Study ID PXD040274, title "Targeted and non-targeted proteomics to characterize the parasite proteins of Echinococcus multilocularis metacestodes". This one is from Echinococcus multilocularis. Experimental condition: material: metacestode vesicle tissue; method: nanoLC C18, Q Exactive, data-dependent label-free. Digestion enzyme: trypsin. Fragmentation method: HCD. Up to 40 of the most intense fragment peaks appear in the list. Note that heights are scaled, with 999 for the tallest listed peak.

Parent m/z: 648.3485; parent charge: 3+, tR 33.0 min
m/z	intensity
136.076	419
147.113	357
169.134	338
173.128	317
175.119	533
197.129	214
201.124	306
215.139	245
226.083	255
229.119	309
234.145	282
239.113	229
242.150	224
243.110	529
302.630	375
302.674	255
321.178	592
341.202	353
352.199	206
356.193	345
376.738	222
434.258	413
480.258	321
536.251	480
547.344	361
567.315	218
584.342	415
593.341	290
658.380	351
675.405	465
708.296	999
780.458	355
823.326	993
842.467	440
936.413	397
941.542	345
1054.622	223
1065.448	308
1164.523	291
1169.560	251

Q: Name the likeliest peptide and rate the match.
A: IQTHIFEEGNVQLLSSK
How sure: very high, 99%

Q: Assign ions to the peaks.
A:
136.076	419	n/a
147.113	357	y1
169.134	338	n/a
173.128	317	n/a
175.119	533	n/a
197.129	214	n/a
201.124	306	n/a
215.139	245	n/a
226.083	255	n/a
229.119	309	n/a
234.145	282	y2
239.113	229	n/a
242.150	224	b2
243.110	529	n/a
302.630	375	n/a
302.674	255	n/a
321.178	592	y3
341.202	353	n/a
352.199	206	int THI
356.193	345	n/a
376.738	222	n/a
434.258	413	y4
480.258	321	b4
536.251	480	n/a
547.344	361	y5
567.315	218	n/a
584.342	415	n/a
593.341	290	b5
658.380	351	y6-NH3
675.405	465	y6
708.296	999	n/a
780.458	355	n/a
823.326	993	n/a
842.467	440	n/a
936.413	397	n/a
941.542	345	n/a
1054.622	223	n/a
1065.448	308	n/a
1164.523	291	n/a
1169.560	251	b10
Looks chimeric with: IKVENPVVELDGDEMTR, charge 3, m/z 648.66; its peaks: y1 175.119, y4 536.251, b5 584.342, y6 708.296, b7 780.458, y7 823.326, y8 936.413, y9 1065.448, y10 1164.523